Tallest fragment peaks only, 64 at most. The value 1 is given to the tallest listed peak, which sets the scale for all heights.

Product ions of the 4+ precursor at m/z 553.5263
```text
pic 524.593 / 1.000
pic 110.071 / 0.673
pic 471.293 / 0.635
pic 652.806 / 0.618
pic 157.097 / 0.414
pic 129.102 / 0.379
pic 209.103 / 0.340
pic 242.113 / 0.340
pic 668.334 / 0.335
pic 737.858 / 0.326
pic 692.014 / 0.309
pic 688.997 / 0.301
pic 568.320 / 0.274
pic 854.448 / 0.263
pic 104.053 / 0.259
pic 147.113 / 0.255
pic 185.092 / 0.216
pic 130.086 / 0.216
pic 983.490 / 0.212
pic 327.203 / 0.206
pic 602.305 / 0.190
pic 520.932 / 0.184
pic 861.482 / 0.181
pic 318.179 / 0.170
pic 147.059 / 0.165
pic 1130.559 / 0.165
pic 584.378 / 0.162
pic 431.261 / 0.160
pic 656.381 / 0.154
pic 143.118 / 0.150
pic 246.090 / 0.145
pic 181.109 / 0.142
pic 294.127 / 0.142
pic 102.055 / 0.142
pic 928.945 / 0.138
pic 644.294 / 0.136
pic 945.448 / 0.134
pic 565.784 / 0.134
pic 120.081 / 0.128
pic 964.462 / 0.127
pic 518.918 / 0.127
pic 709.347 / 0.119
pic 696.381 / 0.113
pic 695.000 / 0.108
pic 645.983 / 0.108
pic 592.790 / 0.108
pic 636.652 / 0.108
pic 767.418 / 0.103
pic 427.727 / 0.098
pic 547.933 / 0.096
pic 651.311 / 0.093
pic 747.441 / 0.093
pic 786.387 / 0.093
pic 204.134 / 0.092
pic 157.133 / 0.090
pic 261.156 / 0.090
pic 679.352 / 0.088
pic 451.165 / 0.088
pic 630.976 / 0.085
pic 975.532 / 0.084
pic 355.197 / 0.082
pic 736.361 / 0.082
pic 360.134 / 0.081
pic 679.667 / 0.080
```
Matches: {"HALAEEERDLLERQNMEK": "90%"}
Modifications: none | Theoretical neutral mass: 2210.0750 Da | Precursor error: +0.5 ppm | Cleavages seen: 7 of 17 | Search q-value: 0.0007 | Protein: Uncharacterized protein (Amuc_1054, B2UQZ5) | Species: Akkermansia muciniphila | Precursor neutral mass: 2210.076 Da | Stretches of unproven order: A4-E6, E7-N15
Interpreted peaks: 110.071 imm H, 129.102 y1-H2O, 209.103 b2, 668.334 y16 3+, 692.014 y17 3+, 688.997 b17 3+, 104.053 imm M, 147.113 y1, 130.086 y1-NH3, 602.305 b15 3+, 520.932 y12 3+, 181.109 a2, 102.055 imm E, 945.448 y15 2+, 645.983 b16 3+, 651.311 b6
Likely co-fragmented peptide: MNNYIPINK/2 at m/z 553.79, with 246.090 b2, 261.156 y2, 360.134 b3, 471.293 y4, 584.378 y5, 747.441 y6, 861.482 y7, 975.532 y8

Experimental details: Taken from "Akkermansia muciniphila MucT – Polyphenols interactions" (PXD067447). This sample is of Akkermansia muciniphila ATCC BAA-835 origin. Recorded for this sample: strain: MucT (ATCC BAA-835); material: cells; medium: basal medium; treatment: vehicle control; time: 12 h. Protease for the digest: trypsin. Acquired on Orbitrap Exploris 480 with HCD.